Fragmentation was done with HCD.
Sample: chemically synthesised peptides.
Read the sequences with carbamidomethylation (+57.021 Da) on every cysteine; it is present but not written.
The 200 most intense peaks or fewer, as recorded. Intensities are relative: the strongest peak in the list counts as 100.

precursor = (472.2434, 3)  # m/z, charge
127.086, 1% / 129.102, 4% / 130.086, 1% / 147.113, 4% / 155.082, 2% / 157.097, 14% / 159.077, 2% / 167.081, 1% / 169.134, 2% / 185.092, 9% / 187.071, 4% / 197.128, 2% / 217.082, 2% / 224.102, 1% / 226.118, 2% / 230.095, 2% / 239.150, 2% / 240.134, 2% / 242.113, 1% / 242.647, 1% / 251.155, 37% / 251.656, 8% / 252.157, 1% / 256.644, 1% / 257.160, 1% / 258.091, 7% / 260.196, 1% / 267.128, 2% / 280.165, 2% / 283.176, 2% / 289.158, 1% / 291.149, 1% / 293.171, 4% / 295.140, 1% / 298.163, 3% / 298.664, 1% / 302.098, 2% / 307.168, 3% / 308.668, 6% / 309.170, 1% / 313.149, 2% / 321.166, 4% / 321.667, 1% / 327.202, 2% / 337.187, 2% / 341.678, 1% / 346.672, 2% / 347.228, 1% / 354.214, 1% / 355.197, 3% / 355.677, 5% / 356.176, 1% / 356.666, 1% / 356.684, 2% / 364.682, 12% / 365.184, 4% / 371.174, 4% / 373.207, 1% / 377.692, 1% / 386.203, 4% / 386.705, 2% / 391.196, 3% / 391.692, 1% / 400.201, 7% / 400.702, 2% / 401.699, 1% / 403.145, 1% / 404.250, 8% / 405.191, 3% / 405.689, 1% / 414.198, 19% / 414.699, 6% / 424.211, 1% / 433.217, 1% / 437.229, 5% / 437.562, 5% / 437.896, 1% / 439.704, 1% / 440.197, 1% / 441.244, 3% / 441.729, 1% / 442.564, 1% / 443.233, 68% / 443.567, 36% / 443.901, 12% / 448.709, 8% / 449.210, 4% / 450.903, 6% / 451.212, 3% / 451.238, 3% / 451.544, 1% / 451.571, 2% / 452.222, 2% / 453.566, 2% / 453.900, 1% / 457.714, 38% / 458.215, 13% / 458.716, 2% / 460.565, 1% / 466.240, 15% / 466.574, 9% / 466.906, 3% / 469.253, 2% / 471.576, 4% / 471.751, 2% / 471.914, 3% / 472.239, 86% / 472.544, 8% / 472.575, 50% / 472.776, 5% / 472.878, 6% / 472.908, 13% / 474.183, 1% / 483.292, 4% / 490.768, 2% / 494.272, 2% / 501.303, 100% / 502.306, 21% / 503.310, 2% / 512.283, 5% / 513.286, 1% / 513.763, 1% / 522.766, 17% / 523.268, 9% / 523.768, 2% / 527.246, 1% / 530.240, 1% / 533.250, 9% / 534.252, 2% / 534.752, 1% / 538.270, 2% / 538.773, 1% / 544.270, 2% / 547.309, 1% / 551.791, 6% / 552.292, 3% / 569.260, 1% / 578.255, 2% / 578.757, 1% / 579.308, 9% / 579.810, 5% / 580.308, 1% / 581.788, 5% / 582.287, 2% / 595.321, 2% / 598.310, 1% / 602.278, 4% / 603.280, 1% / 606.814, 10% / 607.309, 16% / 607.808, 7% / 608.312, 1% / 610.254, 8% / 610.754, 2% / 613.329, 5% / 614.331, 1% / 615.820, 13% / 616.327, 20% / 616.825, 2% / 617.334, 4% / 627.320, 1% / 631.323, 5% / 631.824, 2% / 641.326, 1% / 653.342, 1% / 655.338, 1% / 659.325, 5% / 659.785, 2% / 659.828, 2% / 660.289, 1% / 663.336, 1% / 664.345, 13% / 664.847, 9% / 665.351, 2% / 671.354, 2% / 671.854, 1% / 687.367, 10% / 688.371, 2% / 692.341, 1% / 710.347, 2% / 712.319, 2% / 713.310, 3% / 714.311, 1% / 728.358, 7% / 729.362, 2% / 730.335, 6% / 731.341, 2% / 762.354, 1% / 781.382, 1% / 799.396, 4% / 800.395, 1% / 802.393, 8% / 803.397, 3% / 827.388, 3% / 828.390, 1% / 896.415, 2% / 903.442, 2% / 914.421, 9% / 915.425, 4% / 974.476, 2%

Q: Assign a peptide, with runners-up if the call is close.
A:
1. SPQKATDADPGSLK [confident, 99%]

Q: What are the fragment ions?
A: int(PG-CO) 127.086; y1-H2O 129.102; y1-NH3 130.086; y1 147.113; int(PG) 155.082; a2 157.097; int(DA-CO) 159.077; b2-H2O 167.081; b2 185.092; int(DA) 187.071; int(TD) 217.082; int(PGS-H2O) 224.102; int(PQ) 226.118; int(PGS) 242.113; y5 2+ 251.155; y5 2+ iso1 251.656; y5 2+ iso2 252.157; b5 2+ 256.644; int(QK) 257.160; y2 260.196; b3-H2O 295.140; b6-H2O 2+ 298.163; b6-H2O 2+ iso1 298.664; int(DAD) 302.098; b6 2+ 307.168; y6 2+ 308.668; y6 2+ iso1 309.170; b3 313.149; y3 347.228; int(PQK) 354.214; int(PGSL) 355.197; b7-H2O 2+ 355.677; b7-H2O 2+ iso1 356.176; b7 2+ 364.682; b7 2+ iso1 365.184; b8-H2O 2+ 391.196; b8 2+ 400.201; b8 2+ iso1 400.702; y8 2+ 401.699; int(TDAD) 403.145; y4 404.250; b4 441.244; y13 3+ 443.233; y13 3+ iso1 443.567; y13 3+ iso2 443.901; b9-H2O 2+ 448.709; b9-H2O 2+ iso1 449.210; y9 2+ 452.222; b9 2+ 457.714; b9 2+ iso1 458.215; b9 2+ iso2 458.716; p-H2O 3+ 466.240; p-H2O 3+ iso1 466.574; p-H2O 3+ iso2 466.906; y5-H2O 483.292; b5-H2O 494.272; y5 501.303; y5 iso1 502.306; y5 iso2 503.310; b5 512.283; b5 iso1 513.286; y11 2+ 551.791; y11 2+ iso1 552.292; b12-H2O 2+ 569.260; b6-H2O 595.321; y12-H2O 2+ 606.814; y12-NH3 2+ 607.309; y12-NH3 2+ iso1 607.808; y12-NH3 2+ iso2 608.312; b6 613.329; b6 iso1 614.331; y12 2+ 615.820; y6 616.327; y6 iso1 617.334; int(PQKATD) 641.326; y13-H2O 2+ 655.338; y13 2+ 664.345; y13 2+ iso1 664.847; y13 2+ iso2 665.351; y7 687.367; y7 iso1 688.371; b7-H2O 710.347; b7 728.358; b7 iso1 729.362; b8-H2O 781.382; b8 799.396; b8 iso1 800.395; y8 802.393; y8 iso1 803.397; b9-H2O 896.415; y9 903.442; b9 914.421; b9 iso1 915.425; y10 974.476